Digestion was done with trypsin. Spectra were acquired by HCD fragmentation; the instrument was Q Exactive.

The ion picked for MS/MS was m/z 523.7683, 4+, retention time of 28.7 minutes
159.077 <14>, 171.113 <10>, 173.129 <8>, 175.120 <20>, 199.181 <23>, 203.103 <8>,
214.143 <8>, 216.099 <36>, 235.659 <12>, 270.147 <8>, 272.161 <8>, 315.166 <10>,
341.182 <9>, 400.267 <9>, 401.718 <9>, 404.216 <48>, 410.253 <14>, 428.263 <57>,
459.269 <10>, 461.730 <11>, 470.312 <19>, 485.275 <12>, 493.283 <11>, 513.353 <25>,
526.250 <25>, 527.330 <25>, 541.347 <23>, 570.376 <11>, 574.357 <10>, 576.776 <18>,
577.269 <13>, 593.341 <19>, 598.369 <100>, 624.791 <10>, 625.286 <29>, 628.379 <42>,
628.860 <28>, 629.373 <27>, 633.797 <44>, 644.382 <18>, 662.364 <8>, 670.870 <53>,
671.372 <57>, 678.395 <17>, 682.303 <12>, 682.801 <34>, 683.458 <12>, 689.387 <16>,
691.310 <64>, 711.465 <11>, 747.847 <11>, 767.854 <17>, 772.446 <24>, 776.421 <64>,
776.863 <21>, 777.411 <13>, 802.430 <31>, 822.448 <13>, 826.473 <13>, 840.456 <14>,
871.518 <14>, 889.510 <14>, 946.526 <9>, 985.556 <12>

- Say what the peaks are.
  171.113: int. IG; 175.120: y1; 216.099: int. NT; 400.267: a4; 404.216: y6²⁺; 410.253: b4-H2O; 428.263: b4; 461.730: y7²⁺; 513.353: a5; 526.250: y8²⁺; 541.347: b5; 570.376: a6; 576.776: y9²⁺; 598.369: b6; 624.791: y10-H2O²⁺; 625.286: y10-NH3²⁺; 633.797: y10²⁺; 682.303: y11-H2O²⁺; 682.801: y11-NH3²⁺; 691.310: y11²⁺; 747.847: y12²⁺; 767.854: y13-NH3²⁺; 826.473: b8

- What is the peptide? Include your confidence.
  1. RLASIGLDNTEDNRQAYR: high, 99%
Probably mixed in: TGLSDSVLQK (2+, m/z 524.29): 159.077: b2; 272.161: b3; 574.357: y5; 689.387: y6; 776.421: y7; 946.526: y9